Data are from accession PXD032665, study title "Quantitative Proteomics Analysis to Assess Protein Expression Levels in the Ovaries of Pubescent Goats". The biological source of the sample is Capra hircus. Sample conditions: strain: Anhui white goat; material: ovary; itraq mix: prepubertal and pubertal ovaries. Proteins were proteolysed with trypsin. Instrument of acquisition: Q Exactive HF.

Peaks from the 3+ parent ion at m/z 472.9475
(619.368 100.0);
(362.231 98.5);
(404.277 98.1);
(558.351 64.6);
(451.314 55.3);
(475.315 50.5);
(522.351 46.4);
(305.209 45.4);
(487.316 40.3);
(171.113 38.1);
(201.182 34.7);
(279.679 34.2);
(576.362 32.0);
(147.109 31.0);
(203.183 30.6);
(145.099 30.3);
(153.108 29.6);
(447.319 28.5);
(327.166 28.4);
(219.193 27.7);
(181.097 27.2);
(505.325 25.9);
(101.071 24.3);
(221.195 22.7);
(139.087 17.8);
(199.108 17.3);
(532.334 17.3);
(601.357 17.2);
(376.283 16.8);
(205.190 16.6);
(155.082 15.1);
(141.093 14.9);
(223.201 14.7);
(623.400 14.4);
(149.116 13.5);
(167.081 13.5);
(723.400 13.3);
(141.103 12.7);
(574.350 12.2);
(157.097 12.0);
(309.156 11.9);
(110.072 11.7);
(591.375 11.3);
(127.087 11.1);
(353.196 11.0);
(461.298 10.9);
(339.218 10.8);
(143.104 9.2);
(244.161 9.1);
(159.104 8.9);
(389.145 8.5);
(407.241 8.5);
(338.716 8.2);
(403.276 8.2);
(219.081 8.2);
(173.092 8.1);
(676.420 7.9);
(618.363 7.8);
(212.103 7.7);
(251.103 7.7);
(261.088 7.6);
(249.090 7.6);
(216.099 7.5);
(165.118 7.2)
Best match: [iTRAQ8plex]-GITM[Oxidation]ATAK[iTRAQ8plex] - firm, 99%
PTMs: an iTRAQ 8-plex tag on the N-terminus, oxidation on M4 and an iTRAQ 8-plex tag on K8; Elemental formula: C47[13C]14H109N15[15N]2O18S; Theoretical neutral mass: 1415.8268 Da; Mass error: -4.3 ppm; Bond coverage: 7 of 7; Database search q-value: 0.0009; Precursor neutral mass: 1415.821 Da; Order not fixed by the main ion series: none
Explained peaks:
(619.368 100.0) (?);
(362.231 98.5) (b1);
(404.277 98.1) (?);
(558.351 64.6) (b3-H2O);
(451.314 55.3) (y1);
(475.315 50.5) (b2);
(522.351 46.4) (y2);
(305.209 45.4) (whole tag);
(487.316 40.3) (?);
(171.113 38.1) (?);
(201.182 34.7) (?);
(279.679 34.2) (?);
(576.362 32.0) (b3);
(147.109 31.0) (?);
(203.183 30.6) (?);
(145.099 30.3) (?);
(153.108 29.6) (?);
(447.319 28.5) (a2);
(327.166 28.4) (?);
(219.193 27.7) (?);
(181.097 27.2) (?);
(505.325 25.9) (y2-NH3);
(101.071 24.3) (?);
(221.195 22.7) (?);
(139.087 17.8) (?);
(199.108 17.3) (?);
(532.334 17.3) (?);
(601.357 17.2) (?);
(376.283 16.8) (?);
(205.190 16.6) (?);
(155.082 15.1) (?);
(141.093 14.9) (?);
(223.201 14.7) (?);
(623.400 14.4) (y3);
(149.116 13.5) (?);
(167.081 13.5) (?);
(723.400 13.3) (b4);
(141.103 12.7) (?);
(574.350 12.2) (?);
(157.097 12.0) (?);
(309.156 11.9) (?);
(110.072 11.7) (?);
(591.375 11.3) (?);
(127.087 11.1) (?);
(353.196 11.0) (?);
(461.298 10.9) (?);
(339.218 10.8) (?);
(143.104 9.2) (?);
(244.161 9.1) (?);
(159.104 8.9) (?);
(389.145 8.5) (?);
(407.241 8.5) (?);
(338.716 8.2) (y4-H2O^2);
(403.276 8.2) (?);
(219.081 8.2) (?);
(173.092 8.1) (?);
(676.420 7.9) (y4-H2O);
(618.363 7.8) (?);
(212.103 7.7) (?);
(251.103 7.7) (?);
(261.088 7.6) (?);
(249.090 7.6) (?);
(216.099 7.5) (?);
(165.118 7.2) (?)